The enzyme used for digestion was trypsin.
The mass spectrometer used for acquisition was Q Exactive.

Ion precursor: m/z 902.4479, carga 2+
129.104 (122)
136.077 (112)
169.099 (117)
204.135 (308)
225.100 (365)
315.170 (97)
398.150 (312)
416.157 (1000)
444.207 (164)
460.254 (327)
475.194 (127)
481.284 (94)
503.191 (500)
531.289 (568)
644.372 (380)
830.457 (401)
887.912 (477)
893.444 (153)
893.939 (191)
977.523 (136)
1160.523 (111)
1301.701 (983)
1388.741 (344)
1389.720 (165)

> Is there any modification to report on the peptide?
None.

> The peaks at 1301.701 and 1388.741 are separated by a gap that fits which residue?
The observed gap, 87.040, agrees with the residue mass of serine (S), 87.032.

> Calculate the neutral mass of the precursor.
Neutral mass = 2 × (m/z − 1.00728) = 1802.881 Da.

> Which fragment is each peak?
416.157: b3, 1301.701: y12, 531.289: y6, 503.191: b4, 830.457: y8, 644.372: y7, 225.100: internal HS, 1388.741: y13, 460.254: y5, 398.150: b3-H2O, 204.135: y2, 893.939: prec-NH3^2, 893.444: prec-H2O^2, 977.523: y9, 475.194: a4, 129.104: y1-H2O, 136.077: Y immonium, 1160.523: b9, 315.170: y3-NH3

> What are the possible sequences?
DYHSPNLFWLAGAQGK (very high)

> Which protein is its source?
tRNA threonylcarbamoyladenosine biosynthesis protein TsaE (BruAb1_2075, Q57AG0), residues 365 to 380.

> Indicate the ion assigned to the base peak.
The peak at m/z 416.157 is b3: the first 3 residues (DYH), charge 1+.

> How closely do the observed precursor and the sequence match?
Against the calculated m/z of 902.4443, the error is +4.0 ppm.